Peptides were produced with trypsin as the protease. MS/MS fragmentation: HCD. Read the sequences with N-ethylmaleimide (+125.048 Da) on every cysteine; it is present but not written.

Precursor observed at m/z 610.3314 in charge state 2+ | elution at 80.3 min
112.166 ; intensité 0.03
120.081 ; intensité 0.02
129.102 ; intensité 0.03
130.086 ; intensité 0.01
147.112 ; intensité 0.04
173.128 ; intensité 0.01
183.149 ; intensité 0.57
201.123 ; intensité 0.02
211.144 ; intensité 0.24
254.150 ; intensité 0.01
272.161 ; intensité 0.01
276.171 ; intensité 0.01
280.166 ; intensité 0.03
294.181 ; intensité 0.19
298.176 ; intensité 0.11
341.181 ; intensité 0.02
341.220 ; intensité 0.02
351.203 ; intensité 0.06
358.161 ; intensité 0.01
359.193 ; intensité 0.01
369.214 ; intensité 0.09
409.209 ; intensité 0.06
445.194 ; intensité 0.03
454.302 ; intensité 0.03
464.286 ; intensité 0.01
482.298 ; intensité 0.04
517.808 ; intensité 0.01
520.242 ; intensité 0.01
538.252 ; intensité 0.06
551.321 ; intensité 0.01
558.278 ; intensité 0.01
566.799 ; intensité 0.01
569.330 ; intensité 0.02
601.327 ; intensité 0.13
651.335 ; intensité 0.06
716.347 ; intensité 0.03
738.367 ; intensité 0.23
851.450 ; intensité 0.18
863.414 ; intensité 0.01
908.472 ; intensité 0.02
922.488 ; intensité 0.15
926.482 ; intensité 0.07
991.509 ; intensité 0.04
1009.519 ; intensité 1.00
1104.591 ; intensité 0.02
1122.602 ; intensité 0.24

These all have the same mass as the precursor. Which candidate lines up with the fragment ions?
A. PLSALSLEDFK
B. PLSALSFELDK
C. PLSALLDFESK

A fits best.

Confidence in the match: 0.99
Matched peaks: [(120.081, "imm(F)"), (129.102, "y1-H2O"), (130.086, "y1-NH3"), (147.112, "y1"), (173.128, "internal LS-CO"), (183.149, "a2"), (201.123, "internal LS"), (211.144, "b2"), (254.150, "internal LSA-H2O"), (272.161, "internal LSA"), (276.171, "y2-H2O"), (280.166, "b3-H2O"), (294.181, "y2"), (298.176, "b3"), (341.220, "a4"), (351.203, "b4-H2O"), (358.161, "internal LED"), (359.193, "internal SALS"), (369.214, "b4"), (409.209, "y3"), (445.194, "internal SLED"), (454.302, "a5"), (464.286, "b5-H2O"), (482.298, "b5"), (520.242, "y4-H2O"), (538.252, "y4"), (551.321, "b6-H2O"), (569.330, "b6"), (601.327, "p-H2O++"), (651.335, "y5"), (738.367, "y6"), (851.450, "y7"), (908.472, "b9-H2O"), (922.488, "y8"), (926.482, "b9"), (991.509, "y9-H2O"), (1009.519, "y9"), (1104.591, "y10-H2O"), (1122.602, "y10")]